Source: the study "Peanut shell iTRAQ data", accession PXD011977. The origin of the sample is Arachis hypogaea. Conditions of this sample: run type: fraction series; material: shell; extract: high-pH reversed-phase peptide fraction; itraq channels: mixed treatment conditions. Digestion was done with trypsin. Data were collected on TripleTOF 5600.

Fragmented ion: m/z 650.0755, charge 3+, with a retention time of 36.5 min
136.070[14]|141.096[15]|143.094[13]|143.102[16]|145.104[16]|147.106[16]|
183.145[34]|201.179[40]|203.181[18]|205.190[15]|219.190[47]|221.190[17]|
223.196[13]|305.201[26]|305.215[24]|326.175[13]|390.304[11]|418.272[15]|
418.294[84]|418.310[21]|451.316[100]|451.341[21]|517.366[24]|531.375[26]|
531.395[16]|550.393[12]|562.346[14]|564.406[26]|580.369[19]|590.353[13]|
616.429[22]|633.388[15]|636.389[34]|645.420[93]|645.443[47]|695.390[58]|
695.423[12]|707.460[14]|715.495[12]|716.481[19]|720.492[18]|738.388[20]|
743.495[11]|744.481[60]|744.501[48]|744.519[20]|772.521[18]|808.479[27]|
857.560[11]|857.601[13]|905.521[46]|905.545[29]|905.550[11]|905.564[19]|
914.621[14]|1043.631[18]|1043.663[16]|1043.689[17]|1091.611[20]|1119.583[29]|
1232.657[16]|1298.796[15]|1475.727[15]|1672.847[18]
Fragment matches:
| m/z | ion |
|---|---|
| 451.316 | y1 |
| 418.294 | b1 |
| 564.406 | y2 |
| 517.366 | b2 |
| 616.429 | b3 |
| 720.492 | y4 |
| 772.521 | b5 |
| 715.495 | b4 |
| 390.304 | a1 |
Likeliest peptide: (+304.21)-IVVVGAGSAGLGVLK(+304.21)
ID confidence: secure
Not ruled out: none found
Theoretical neutral mass: 1947.2342 Da
Precursor error: -15.1 ppm
Cleavages seen: 8 of 14
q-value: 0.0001
Measured neutral mass: 1947.205 Da
Stretches of unproven order: A6-L11, G12-V13